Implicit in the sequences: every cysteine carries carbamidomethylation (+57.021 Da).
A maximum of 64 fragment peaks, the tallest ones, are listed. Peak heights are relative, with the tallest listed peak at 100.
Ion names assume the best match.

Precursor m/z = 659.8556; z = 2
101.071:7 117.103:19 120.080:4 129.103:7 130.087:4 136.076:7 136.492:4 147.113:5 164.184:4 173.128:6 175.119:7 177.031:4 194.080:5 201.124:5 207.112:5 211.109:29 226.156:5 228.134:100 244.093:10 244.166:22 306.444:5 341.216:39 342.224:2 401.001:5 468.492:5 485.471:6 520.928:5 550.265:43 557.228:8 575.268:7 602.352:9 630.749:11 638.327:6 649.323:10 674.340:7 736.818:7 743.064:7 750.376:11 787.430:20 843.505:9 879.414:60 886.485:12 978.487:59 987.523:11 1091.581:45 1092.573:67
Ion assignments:
m/z 147.11: y1
m/z 550.27: y5
m/z 649.32: y6
m/z 750.38: y7
m/z 879.41: y8
m/z 978.49: y9
m/z 1091.58: y10
m/z 228.13: b2
m/z 341.22: b3
m/z 129.10: y1-18
m/z 130.09: y1-17
m/z 211.11: b2-17
m/z 173.13: int TV-28
m/z 201.12: int TV
m/z 101.07: imm Q
Candidate: VQLVETVTGNMK 99%
Precursor mass error: +0.3 ppm | Organism: Drosophila melanogaster | Measured neutral mass: 1317.697 Da

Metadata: Sampled organism(s): Drosophila melanogaster. Experimental condition: strain: w1118; material: sperm from seminal vesicles; time: 7 days old; medium: cornmeal medium. Digestion was done with trypsin. Instrument: Q Exactive.